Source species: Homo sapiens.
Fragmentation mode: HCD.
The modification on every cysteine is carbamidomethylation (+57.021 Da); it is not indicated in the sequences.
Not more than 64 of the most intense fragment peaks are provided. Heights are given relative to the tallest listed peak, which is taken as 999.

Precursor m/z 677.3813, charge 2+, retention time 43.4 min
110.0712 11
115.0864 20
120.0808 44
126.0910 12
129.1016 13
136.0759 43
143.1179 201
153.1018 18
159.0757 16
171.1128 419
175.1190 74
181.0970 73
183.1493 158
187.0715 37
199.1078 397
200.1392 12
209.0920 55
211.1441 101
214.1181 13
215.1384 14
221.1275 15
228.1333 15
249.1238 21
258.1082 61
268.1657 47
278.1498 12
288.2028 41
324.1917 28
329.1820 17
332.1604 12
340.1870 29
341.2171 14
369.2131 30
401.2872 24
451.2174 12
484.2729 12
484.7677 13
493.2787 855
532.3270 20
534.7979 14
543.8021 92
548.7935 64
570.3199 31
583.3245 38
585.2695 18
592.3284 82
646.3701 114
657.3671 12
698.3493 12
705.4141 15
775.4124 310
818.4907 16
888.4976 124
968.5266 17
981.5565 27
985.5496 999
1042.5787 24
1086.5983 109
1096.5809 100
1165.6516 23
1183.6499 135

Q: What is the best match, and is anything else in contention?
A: GLPTPIENMILR
Reliability: firm, 99%

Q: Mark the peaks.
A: 175.1190 y1, 288.2028 y2, 401.2872 y3, 532.3270 y4, 646.3701 y5, 775.4124 y6, 888.4976 y7, 985.5496 y8, 493.2787 y8++, 1086.5983 y9, 543.8021 y9++, 1183.6499 y10, 592.3284 y10++, 171.1128 b2, 268.1657 b3, 369.2131 b4, 968.5266 y8-NH3, 484.2729 y8-H2O++, 484.7677 y8-NH3++, 534.7979 y9-H2O++, 583.3245 y10-H2O++, 153.1018 b2-H2O, 143.1179 a2, 341.2171 a4, 181.0970 int(PT-H2O), 183.1493 int(LP-CO), 199.1078 int(PT), 211.1441 int(LP), 340.1870 int(PIE), 585.2695 int(PIENM), 698.3493 int(PIENMI)

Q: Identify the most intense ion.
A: The peak at m/z 985.5496 comes from y8, that is, the last 8 residues (PIENMILR), charge 1+.

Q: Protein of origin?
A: Pre-mRNA-processing-splicing factor 8 (PRPF8, Q6P2Q9), residues 730 to 741.